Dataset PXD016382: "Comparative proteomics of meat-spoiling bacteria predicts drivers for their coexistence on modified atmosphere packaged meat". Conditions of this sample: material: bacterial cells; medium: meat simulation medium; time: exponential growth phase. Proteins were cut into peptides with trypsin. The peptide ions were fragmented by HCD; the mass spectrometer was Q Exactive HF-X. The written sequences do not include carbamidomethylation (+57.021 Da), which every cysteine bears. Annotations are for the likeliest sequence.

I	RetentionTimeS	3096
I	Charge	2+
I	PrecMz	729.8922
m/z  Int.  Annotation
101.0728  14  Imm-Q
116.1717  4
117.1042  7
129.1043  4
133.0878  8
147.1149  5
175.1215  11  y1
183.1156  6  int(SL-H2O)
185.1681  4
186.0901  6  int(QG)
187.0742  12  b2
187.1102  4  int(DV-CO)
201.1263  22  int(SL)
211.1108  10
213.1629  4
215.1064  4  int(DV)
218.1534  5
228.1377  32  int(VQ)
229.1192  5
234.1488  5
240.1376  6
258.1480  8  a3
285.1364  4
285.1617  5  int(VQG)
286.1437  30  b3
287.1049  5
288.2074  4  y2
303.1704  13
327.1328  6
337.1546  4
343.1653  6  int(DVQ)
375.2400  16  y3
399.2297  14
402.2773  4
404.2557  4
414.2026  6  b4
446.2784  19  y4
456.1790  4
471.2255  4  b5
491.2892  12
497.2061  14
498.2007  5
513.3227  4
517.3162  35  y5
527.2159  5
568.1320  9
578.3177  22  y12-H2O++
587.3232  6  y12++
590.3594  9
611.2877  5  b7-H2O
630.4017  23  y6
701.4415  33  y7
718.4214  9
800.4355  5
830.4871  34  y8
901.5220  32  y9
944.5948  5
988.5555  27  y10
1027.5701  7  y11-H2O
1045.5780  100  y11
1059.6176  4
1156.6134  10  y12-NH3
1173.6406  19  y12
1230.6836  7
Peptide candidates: {"ADVQGSAEALAASLR": "99%"}
Calculated monoisotopic mass: 1457.7474 Da
Precursor mass error: +15.4 ppm
Intensity explained: 72%
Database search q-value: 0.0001
Source protein: Translation initiation factor IF-2 (infB, A0A1D2K5S3)
Residues: 581-595
Taxon: Brochothrix thermosphacta
Precursor neutral mass: 1457.770 Da
Residues whose order the peaks leave open: A1-D2
Likely co-fragmented peptide: EVGNDILQVSGLSK [z=2] - y1 147.1149, b2 229.1192, y2 234.1488, y4 404.2557, y5 491.2892, y6 590.3594, y7 718.4214, y9 944.5948, y10 1059.6176, y12 1230.6836